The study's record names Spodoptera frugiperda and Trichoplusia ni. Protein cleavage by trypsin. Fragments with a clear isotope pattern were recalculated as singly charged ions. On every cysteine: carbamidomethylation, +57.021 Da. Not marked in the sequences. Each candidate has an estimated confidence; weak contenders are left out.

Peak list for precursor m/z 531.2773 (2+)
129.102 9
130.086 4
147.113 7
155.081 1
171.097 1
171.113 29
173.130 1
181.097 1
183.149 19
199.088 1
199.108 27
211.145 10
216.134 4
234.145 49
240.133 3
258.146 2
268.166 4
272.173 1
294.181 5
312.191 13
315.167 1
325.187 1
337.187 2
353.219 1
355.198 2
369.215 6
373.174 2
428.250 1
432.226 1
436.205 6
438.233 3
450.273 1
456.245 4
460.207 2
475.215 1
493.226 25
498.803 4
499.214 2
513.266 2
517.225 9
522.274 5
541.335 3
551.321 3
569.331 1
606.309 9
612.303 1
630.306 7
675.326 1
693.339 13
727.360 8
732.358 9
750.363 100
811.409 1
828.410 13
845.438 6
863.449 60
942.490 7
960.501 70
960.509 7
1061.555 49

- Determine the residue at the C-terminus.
  K, lysine.

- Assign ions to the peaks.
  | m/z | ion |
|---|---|
| 129.102 | y1-18 |
| 130.086 | y1-17 |
| 147.113 | y1 |
| 171.113 | a2 |
| 181.097 | b2-18 |
| 183.149 | int PL-28 |
| 199.108 | b2 |
| 211.145 | int PL |
| 216.134 | y2-18 |
| 234.145 | y2 |
| 240.133 | int LGS-18 |
| 258.146 | int LGS |
| 268.166 | int PLG |
| 294.181 | b3-18 |
| 312.191 | b3 |
| 315.167 | int GSIG |
| 355.198 | int PLGS |
| 369.215 | b4 |
| 373.174 | int IGSN(deam) |
| 428.250 | a5 |
| 432.226 | y9(2+) |
| 436.205 | y4 |
| 438.233 | b5-18 |
| 456.245 | b5 |
| 475.215 | y5-18 |
| 493.226 | y5 |
| 522.274 | precursor-18(2+) |
| 541.335 | a6 |
| 551.321 | b6-18 |
| 569.331 | b6 |
| 606.309 | y6 |
| 675.326 | y7-18 |
| 693.339 | y7 |
| 732.358 | y8-18 |
| 750.363 | y8 |
| 828.410 | b9 |
| 845.438 | y9-18 |
| 863.449 | y9 |
| 942.490 | y10-18 |
| 960.501 | y10 |
| 1061.555 | precursor |

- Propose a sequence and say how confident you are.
  1. TPLGSIGSN(deam)SK | firm, 99%

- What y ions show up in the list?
  y1, y2, y4, y5, y6, y7, y8, y9 and y10.

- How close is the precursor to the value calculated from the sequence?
  The calculated m/z is 531.2773, so the error is 0.0 ppm.

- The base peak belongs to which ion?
  m/z 750.363 represents y8, namely the last 8 residues (GSIGSNSK), charge 1+.

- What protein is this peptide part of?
  E3 SUMO-protein ligase RanBP2-like (LOC113492734, A0A7E5VD10, Trichoplusia ni), residues 2249 to 2259.